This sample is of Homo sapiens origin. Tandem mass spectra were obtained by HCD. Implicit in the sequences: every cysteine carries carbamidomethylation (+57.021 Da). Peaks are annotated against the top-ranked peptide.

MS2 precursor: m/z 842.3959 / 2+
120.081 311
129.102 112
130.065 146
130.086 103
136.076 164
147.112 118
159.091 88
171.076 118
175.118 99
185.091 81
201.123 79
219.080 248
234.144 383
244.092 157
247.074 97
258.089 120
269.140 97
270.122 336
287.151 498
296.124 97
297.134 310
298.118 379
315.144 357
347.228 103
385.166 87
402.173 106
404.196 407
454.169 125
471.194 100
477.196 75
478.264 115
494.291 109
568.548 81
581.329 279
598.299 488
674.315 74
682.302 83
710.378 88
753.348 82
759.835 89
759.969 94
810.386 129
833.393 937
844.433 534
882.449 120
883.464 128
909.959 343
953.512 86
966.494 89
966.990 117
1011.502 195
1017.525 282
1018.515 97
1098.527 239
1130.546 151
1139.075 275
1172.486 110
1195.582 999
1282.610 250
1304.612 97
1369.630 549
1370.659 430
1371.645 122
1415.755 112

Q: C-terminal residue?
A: That is lysine (K).

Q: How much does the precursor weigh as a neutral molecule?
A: Subtract 1.00728 from the m/z and multiply the result by 2: 1682.777 Da.

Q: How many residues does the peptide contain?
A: 15 residues long.

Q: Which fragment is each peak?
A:
imm. F 120.081
y1-H2O 129.102
y1-NH3 130.086
y1 147.112
imm. W 159.091
int. SP 185.091
int. LS 201.123
y2 234.144
a2 287.151
b2-H2O 297.134
b2-NH3 298.118
b2 315.144
y3 347.228
b3 402.173
b4-H2O 471.194
y4 494.291
y5 581.329
y11²⁺ 598.299
y6 710.378
prec-H2O²⁺ 833.393
y8 882.449
y9 1011.502
y10 1098.527
b11-H2O 1172.486
y11 1195.582
y12 1282.610
y13 1369.630

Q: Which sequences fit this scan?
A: QWSSPSEATESFLSK
Match confidence: 99%
Other candidates: -

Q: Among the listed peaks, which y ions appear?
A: y1, y2, y3, y4, y5, y6, y8, y9, y10, y11, y12 and y13.